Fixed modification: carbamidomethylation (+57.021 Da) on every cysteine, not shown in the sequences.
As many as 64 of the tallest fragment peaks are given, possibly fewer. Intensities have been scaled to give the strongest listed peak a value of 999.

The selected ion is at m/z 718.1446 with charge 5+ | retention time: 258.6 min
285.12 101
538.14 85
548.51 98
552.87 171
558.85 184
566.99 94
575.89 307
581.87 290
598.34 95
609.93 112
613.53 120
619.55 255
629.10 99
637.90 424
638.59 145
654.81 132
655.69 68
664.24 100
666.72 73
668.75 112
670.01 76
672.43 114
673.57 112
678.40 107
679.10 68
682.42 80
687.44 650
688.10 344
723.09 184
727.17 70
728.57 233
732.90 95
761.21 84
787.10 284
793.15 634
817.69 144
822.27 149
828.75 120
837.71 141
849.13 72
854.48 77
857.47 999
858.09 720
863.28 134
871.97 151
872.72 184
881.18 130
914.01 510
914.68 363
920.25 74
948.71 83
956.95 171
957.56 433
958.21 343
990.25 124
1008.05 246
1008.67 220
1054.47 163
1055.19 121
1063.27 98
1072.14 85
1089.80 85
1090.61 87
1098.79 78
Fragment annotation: y8++ at 548.51; y10++ +NV at 654.81; y11++ +F at 728.57; y12++ +E at 793.15; y13++ +E at 857.47; y14++ +L at 914.01; y15++ +S at 957.56; y16++ +T at 1008.05; y17++ +Q at 1072.14; b2 +FH at 285.12; b11++ at 637.90; b12++ +V at 687.44; b13++ +A at 723.09; b14++ +Q at 787.10; b15++ +T at 837.71; b15+++ at 558.85; b16++ +S at 881.18; y18-H2O++ at 1098.79; b16-H2O++ at 871.97
Best candidate: FHYDRNPGTDAVAQTSLEEFNVLEM[Oxidation]EVM[Oxidation]RR [0.90]
Monoisotopic mass: 3585.6617 Da
Bond coverage: 12 of 29
Source protein: Fetal and adult testis-expressed transcript protein (FATE1, Q969F0)
Residues: 110-139
Species: Homo sapiens
Observed mass: 3585.687 Da
Residues whose order the peaks leave open: F1-H2, Y3-A11, N21-V22, L23-R30

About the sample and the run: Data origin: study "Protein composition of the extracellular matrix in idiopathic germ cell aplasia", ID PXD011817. Source species: Homo sapiens. The sample: material: testis decellularized extracellular matrix; clinical group: idiopathic non-obstructive azoospermia; extract: urea/thiourea/CHAPS/Zwittergent solubilized ECM proteins, tryptic FASP digest. The proteins underwent trypsin digestion. Data acquired on LTQ Orbitrap. MS2 resolution: low (0.5 m/z tolerance).